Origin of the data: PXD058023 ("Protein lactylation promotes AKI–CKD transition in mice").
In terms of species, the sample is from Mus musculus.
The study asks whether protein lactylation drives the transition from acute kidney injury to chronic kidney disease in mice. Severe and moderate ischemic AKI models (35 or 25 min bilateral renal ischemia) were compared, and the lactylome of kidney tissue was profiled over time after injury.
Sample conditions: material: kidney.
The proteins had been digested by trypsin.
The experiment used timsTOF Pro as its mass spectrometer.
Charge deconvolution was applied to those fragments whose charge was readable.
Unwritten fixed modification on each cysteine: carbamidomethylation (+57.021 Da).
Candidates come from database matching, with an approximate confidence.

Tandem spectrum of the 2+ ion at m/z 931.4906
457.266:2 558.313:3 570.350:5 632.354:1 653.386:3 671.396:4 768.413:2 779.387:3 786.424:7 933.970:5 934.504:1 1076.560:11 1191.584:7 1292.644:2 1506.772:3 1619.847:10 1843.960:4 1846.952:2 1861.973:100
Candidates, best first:
- LEIK(+86.04)TDPSIM(+15.99)GGMIVR (40%)
Neutral mass: 1860.967 Da
Identified fragments: 1861.973: prec; 1076.560: y10; 1619.847: y14; 786.424: b6; 1191.584: y11; 570.350: b4; 671.396: b5; 779.387: y7; 1506.772: y13; 558.313: internal-EIK(+86.04)T; 653.386: b5-H2O; 457.266: internal-EIK(+86.04); 1292.644: y12; 768.413: b6-H2O; 632.354: y6